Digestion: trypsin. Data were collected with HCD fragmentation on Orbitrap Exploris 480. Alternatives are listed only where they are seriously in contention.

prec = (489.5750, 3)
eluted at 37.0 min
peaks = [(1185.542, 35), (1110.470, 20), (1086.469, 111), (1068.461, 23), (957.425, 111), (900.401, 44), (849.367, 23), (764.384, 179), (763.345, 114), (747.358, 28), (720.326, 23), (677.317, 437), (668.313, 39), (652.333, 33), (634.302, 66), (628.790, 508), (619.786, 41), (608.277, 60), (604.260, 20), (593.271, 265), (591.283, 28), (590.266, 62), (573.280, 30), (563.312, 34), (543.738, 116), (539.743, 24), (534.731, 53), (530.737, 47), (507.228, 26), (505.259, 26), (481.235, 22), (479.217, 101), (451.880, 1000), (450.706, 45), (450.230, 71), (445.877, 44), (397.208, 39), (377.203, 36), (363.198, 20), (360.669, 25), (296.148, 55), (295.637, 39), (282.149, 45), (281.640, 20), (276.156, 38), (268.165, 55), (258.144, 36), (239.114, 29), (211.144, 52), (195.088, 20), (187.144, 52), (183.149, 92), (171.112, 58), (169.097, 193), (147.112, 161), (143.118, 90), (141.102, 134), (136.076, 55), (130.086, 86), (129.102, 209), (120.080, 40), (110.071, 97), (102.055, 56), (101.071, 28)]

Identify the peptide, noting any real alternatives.
#1 LPAVEGHEEQTEK | 99%

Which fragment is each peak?
y1 +K = 147.11, y2 +E = 276.16, y3 +T = 377.20, y4 +Q = 505.26, y5 +E = 634.30, y6 +E = 763.35, y7 +H = 900.40, y7^2 = 450.71, y8 +G = 957.43, y8^2 = 479.22, y9 +E = 1086.47, y9^2 = 543.74, y10 +V = 1185.54, y10^2 = 593.27, y11^2 +A = 628.79, y12^2 +P = 677.32, y12^3 = 451.88, b2 +LP = 211.14, y1-H2O = 129.10, y1-NH3 = 130.09, y2-H2O = 258.14, y9-H2O = 1068.46, y9-H2O^2 = 534.73, y11-H2O^2 = 619.79, y12-H2O^2 = 668.31, a2 = 183.15, int(PA-CO) = 141.10, int(AV-CO) = 143.12, int(PA) = 169.10, int(AV) = 171.11, int(GH) = 195.09, int(PAV) = 268.17, int(PAVE) = 397.21, int(PAVEGH) = 591.28, imm(Q) = 101.07, imm(E) = 102.06, imm(H) = 110.07